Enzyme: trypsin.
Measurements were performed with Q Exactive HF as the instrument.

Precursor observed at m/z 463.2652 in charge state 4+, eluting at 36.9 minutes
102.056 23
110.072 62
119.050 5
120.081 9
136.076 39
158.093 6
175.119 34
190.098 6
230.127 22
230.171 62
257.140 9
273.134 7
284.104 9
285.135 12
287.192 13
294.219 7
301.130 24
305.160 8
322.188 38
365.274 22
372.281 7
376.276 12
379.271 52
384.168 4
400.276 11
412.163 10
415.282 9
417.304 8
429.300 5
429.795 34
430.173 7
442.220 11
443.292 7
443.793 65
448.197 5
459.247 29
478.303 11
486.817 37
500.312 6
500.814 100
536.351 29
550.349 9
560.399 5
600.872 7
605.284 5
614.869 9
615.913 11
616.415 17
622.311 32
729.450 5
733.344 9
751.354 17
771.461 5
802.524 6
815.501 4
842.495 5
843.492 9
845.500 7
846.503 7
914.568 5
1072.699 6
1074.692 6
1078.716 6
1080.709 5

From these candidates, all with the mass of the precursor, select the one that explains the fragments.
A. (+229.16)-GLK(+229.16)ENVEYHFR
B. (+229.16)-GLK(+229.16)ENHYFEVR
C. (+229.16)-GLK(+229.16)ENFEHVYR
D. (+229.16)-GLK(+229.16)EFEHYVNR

Answer: A
b and y ions matched in the spectrum: 13 for A, 6 for B, 6 for C and 6 for D.

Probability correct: 99%
Interpreted peaks: 175.119 (y1); 322.188 (y2); 459.247 (y3); 230.127 (y3(2+)); 622.311 (y4); 751.354 (y5); 287.192 (b1); 400.276 (b2); 379.271 (b3(2+)); 443.793 (b4(2+)); 500.814 (b5(2+)); 550.349 (b6(2+)); 614.869 (b7(2+)); 158.093 (y1-NH3); 305.160 (y2-NH3); 442.220 (y3-NH3); 605.284 (y4-NH3); 733.344 (y5-H2O); 372.281 (a2); 257.140 (internal HF-CO); 273.134 (internal YH-CO); 285.135 (internal HF); 301.130 (internal YH); 412.163 (internal EYH-H2O); 430.173 (internal EYH); 448.197 (internal YHF); 102.056 (imm(E)); 110.072 (imm(H)); 120.081 (imm(F)); 136.076 (imm(Y)); 230.171 (intact tag)